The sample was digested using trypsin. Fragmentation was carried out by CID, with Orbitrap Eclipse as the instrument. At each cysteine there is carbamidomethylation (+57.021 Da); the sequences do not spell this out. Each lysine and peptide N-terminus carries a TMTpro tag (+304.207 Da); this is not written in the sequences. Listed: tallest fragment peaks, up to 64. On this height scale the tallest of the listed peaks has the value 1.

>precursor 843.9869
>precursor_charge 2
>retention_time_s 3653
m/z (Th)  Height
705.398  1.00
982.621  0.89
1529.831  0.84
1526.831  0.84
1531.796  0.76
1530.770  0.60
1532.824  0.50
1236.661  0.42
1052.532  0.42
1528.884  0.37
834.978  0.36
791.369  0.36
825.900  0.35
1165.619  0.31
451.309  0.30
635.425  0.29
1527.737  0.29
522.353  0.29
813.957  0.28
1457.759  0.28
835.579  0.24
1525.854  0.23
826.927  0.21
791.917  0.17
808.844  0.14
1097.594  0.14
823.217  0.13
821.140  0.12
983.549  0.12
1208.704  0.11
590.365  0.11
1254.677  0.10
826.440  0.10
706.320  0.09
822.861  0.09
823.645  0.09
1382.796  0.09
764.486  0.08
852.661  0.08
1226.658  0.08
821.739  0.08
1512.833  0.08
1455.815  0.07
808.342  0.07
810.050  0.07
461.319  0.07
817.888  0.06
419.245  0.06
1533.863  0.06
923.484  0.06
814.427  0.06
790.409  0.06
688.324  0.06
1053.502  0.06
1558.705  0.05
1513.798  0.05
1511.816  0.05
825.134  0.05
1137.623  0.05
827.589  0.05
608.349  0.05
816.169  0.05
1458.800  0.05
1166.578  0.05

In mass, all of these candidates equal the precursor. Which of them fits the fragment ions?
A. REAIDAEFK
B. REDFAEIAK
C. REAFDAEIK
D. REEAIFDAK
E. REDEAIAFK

B, namely REDFAEIAK. Matched b and y fragment ions: 6 for A, 14 for B, 8 for C, 9 for D and 8 for E.

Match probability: 0.99
Annotated peaks: y1 451.309 | b1 461.319 | y2 522.353 | b2 590.365 | y3 635.425 | b3 705.398 | y4 764.486 | p-H2O^2 834.978 | b5 923.484 | y6 982.621 | b6 1052.532 | y7 1097.594 | a7 1137.623 | b7 1165.619 | y8 1226.658 | b8 1236.661